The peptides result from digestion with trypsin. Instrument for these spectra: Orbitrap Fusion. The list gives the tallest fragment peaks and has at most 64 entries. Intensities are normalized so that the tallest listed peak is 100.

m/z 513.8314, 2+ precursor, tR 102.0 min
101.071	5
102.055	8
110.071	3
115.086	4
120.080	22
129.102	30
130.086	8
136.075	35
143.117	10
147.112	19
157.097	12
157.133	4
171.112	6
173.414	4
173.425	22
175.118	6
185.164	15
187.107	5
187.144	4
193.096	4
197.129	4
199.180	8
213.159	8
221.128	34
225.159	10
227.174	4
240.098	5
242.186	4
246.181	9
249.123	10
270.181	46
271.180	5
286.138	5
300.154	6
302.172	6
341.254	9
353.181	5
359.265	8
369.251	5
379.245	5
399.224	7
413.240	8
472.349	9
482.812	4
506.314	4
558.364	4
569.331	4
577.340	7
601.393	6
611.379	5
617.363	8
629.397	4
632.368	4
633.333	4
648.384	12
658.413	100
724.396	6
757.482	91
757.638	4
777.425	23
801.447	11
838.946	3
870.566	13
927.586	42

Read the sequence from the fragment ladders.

At charge 2+, a precursor m/z of 513.8314 gives a neutral mass of 1025.648 Da.

The y series goes from the C-terminus, and its starting value is water plus a proton (19.018):
y1 147.112: +128.094 = K
y2 246.181: +99.069 = V
y3 359.265: +113.084 = L/I
y4 472.349: +113.084 = L/I
y5 601.393: +129.044 = E
y6 658.413: +57.020 = G
y7 757.482: +99.069 = V
y8 870.566: +113.084 = L/I
y9 927.586: +57.020 = G
Last y -> MH+ (whole peptide): 99.07 = V

b ladder from the N-terminus, baseline proton = 1.007:
b? 157.097: +156.090 = a gap consistent with R, or G + V
b? 270.181: +113.084 = L/I
b? 369.251: +99.070 = V

This spectrum was matched to VGIVGEILVK, which has a computed mass of 1025.648 Da. The ladders do not distinguish L from I.

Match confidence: very high, 99%
Assigned peaks: 658.413: y6, 757.482: y7, 270.181: b3, 927.586: y9, 129.102: a2, 147.112: y1, 185.164: IV-CO internal, 870.566: y8, 157.097: b2, 143.117: GI-CO internal, 341.254: y3-H2O, 472.349: y4, 246.181: y2, 199.180: IL-CO internal, 413.240: GEIL internal, 213.159: IV internal, 130.086: y1-NH3, 359.265: y3, 102.055: imm(E), 399.224: IVGE internal, 171.112: GI internal, 601.393: y5, 300.154: GEI internal, 286.138: VGE internal, 369.251: b4, 379.245: y7²⁺, 227.174: IL internal, 242.186: a3